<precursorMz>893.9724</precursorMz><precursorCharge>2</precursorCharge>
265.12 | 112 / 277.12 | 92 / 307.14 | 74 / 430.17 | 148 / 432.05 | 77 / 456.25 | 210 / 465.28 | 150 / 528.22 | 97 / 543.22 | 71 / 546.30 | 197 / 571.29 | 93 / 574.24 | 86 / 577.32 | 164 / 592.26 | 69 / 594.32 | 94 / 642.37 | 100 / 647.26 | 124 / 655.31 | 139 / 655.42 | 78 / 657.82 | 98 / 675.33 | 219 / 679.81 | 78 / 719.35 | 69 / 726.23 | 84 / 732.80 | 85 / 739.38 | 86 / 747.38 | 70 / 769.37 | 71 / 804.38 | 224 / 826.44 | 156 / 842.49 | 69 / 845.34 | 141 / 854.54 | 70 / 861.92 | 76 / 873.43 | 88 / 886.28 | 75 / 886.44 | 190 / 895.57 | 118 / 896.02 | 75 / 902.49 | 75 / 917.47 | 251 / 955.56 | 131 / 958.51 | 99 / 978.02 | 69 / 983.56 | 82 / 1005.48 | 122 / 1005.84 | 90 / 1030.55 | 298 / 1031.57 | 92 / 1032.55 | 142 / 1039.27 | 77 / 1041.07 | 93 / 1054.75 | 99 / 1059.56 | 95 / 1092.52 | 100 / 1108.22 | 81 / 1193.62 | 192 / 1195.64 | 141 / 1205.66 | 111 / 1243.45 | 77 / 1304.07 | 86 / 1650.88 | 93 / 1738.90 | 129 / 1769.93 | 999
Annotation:
465.28: b4
546.30: y5
594.32: b5
675.33: y6
739.38: b6-H2O
804.38: y7
917.47: y8
955.56: a8
983.56: b8
1030.55: y9
1193.62: y10
Proposed peptide: HTLLEYLLEEGNLSR [0.99]
PTMs: none
Chemical formula: C79H127N21O26
Monoisotopic mass: 1785.9261 Da
Explained intensity: 24%
Taxon: Mus musculus
Residues the ladder does not order: H1-L4, G11-R15

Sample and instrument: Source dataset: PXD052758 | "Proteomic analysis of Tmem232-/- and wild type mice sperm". In terms of species, the sample is from Mus musculus. Recorded for this sample: material: sperm from caudal epididymis; time: 8 weeks old; multiplexed genotypes: Tmem232 knockout and wild type. Enzymatic digestion was performed using trypsin. Mass spectrometer: timsTOF Pro. Processing: isotope clusters collapsed and converted to charge 1; other peaks left as measured.